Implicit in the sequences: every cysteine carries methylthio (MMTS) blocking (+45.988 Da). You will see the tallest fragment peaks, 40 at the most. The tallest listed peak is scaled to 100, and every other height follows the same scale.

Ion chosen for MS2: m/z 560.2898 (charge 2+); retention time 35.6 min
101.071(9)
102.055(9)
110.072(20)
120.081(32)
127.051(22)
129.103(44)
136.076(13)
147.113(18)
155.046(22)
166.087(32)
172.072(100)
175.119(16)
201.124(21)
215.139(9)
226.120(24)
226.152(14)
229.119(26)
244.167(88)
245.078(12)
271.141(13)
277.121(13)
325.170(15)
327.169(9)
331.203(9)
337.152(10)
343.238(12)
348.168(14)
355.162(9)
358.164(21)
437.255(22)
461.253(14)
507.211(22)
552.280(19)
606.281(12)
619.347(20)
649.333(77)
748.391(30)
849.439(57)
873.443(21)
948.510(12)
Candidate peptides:
1. GNVTEFEVPK 99%
Calculated monoisotopic mass: 1118.5608 Da; Precursor error: +3.8 ppm; Bond coverage: 7 of 9; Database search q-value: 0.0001; Protein match: Small ribosomal subunit protein mS29 (RSM23, Q01163); Position in protein: 384-393; Organism: Saccharomyces cerevisiae; Residues whose order the peaks leave open: G1-N2, F6-E7
Marked peaks:
102.055	E immonium
120.081	F immonium
129.103	y1-H2O
147.113	y1
155.046	b2-NH3
172.072	b2
201.124	internal VT
229.119	internal EV
244.167	y2
271.141	b3
277.121	internal EF
343.238	y3
355.162	b4-NH3
507.211	internal TEFE
619.347	y5
748.391	y6
849.439	y7
948.510	y8

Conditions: Sample: Saccharomyces cerevisiae. Sample details: material: mitochondria; method: Orbitrap Exploris 480, DDA positive mode. The enzyme used for digestion was trypsin.